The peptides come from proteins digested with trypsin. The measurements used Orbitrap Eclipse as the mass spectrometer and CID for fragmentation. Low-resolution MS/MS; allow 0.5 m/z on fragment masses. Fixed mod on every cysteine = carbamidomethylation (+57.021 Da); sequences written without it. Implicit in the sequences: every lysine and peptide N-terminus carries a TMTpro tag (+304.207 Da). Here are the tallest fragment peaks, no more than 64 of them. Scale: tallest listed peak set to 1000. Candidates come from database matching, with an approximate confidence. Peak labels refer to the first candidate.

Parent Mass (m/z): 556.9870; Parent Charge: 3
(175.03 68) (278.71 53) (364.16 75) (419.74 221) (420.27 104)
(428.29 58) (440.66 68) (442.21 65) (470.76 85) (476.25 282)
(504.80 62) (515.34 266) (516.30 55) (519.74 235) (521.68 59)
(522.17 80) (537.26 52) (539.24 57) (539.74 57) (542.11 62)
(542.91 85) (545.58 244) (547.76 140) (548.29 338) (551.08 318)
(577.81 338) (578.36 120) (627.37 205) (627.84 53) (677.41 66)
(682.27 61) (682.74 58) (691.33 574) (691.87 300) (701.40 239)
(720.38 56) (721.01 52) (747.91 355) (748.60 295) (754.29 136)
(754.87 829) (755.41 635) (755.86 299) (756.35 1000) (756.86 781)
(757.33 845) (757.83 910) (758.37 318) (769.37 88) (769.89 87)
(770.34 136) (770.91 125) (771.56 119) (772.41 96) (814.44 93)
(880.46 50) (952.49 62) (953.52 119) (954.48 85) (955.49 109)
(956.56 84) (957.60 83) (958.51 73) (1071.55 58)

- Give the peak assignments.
  - 175.03: y_1
- 515.34: y_4
- 701.40: y_6
- 814.44: y_7
- 1071.55: y_9
- 442.21: b_1
- 364.16: b_3²⁺
- 428.29: b_4²⁺
- 577.81: b_7²⁺
- 691.33: b_9²⁺
- 747.91: b_10²⁺
- 476.25: b_5-NH3²⁺ or b_5-H2O²⁺
- 627.37: b_8²⁺ or y_5-NH3
- 551.08: prec-H2O³⁺
- 516.30: y_4+i

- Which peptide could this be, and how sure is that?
  HREQLGEVQLR
Match confidence: almost certain, 99%

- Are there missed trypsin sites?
  The enzyme failed to cut after R2, giving a count of 1.

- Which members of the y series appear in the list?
  y1, y4, y6, y7 and y9.

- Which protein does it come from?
  Glucose-6-phosphate isomerase (pgi, A0A291Q622), residues 21 to 31.

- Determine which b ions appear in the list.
  b1, b3, b4, b7, b9 and b10.